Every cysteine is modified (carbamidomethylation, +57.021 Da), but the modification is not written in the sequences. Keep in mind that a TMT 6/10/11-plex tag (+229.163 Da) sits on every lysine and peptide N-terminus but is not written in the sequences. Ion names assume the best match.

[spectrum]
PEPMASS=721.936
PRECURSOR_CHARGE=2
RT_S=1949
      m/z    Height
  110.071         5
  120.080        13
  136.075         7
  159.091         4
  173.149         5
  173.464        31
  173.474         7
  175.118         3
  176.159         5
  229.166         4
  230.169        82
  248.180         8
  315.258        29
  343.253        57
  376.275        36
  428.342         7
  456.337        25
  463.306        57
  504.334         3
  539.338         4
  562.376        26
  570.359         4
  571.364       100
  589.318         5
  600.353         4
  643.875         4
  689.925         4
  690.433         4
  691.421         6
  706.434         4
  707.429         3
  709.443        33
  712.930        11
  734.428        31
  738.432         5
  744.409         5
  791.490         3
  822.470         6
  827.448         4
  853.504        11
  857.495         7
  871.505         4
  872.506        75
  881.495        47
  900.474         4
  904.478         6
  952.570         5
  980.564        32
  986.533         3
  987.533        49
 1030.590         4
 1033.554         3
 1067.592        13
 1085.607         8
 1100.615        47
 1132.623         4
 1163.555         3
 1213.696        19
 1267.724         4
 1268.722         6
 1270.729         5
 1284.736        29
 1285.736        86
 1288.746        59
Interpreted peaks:
m/z 376.275: y1 +K
m/z 463.306: y2 +S
m/z 562.376: y3 +V
m/z 709.443: y4 +F
m/z 872.506: y5 +Y
m/z 987.533: y6 +D
m/z 1100.615: y7 +I
m/z 343.253: b1 +L
m/z 456.337: b2 +I
m/z 571.364: b3 +D
m/z 734.428: b4 +Y
m/z 881.495: b5 +F
m/z 980.564: b6 +V
m/z 1067.592: b7 +S
m/z 315.258: a1
m/z 428.342: a2
m/z 706.434: a4
m/z 853.504: a5
m/z 952.570: a6
m/z 712.930: p-H2O++
m/z 120.080: immonium F
m/z 136.075: immonium Y
m/z 230.169: whole tag
First choice: LIDYFVSK (99%)
Mods: only the fixed ones; Backbone bonds with an ion: 7 of 7; Source protein: Transcription factor BYE1 (CTHT_0064100, G0SEK8); Protein positions: 647-654; Taxon: Chaetomium thermophilum; Order not shown by the fragments: none

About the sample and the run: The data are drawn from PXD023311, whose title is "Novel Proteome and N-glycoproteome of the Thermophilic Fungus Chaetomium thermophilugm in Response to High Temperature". The sample material stems from Thermochaetoides thermophila. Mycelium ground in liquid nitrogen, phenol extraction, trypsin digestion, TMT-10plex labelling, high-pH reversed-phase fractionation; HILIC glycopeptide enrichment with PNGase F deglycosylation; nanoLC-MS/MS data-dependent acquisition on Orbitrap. Experimental condition: strain: CGMCC 3.17990; material: mycelium; medium: CCM medium; time: 3 days growth; temperature: 30, 50 and 55 °C mixed in one TMT set; fraction: 2. The protease used was trypsin. How were the spectra acquired? On Q Exactive Plus, using HCD.